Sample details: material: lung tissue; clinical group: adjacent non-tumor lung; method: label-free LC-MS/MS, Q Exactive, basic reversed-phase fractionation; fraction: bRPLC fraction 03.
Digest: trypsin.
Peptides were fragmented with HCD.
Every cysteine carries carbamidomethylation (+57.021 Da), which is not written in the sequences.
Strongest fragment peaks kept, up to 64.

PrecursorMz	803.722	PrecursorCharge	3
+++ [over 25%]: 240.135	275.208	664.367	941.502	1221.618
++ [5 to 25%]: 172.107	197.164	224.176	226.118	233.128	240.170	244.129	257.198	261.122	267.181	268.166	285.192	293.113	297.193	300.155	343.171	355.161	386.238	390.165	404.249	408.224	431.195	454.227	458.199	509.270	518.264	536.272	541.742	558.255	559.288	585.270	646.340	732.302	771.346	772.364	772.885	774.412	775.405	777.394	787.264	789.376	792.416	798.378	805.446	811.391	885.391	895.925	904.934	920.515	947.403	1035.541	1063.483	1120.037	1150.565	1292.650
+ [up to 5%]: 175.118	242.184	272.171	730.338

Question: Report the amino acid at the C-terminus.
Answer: Lysine, written K.

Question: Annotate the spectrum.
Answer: 275.208 (y2 +KK) | 404.249 (y3 +E) | 664.367 (y5 +PY) | 792.416 (y6 +Q) | 920.515 (y7 +K) | 1035.541 (y8 +D) | 1150.565 (y9 +D) | 1221.618 (y10 +A) | 1292.650 (y11 +A) | 811.391 (y14^2+ +NNT) | 172.107 (b1 +(+43.01)-K) | 285.192 (b2 +L) | 386.238 (y3-18) | 774.412 (y6-18) | 775.405 (y6-17) | 509.270 (y8-18^2+) | 895.925 (y15-17^2+) | 267.181 (b2-18) | 268.166 (b2-17) | 454.227 (b4-17) | 585.270 (b5-17) | 771.346 (b6-17) | 885.391 (b7-17) | 257.198 (a2) | 226.118 (internal QP) | 233.128 (internal PY-28) | 244.129 (internal DK) | 261.122 (internal PY) | 293.113 (internal YE) | 300.155 (internal LGE) | 390.165 (internal PYE) | 431.195 (internal LGEM)

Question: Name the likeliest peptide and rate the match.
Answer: (+43.01)-KLGEMWNNTAADDKQPYEKK, 0.99

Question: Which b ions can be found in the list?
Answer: b1 and b2.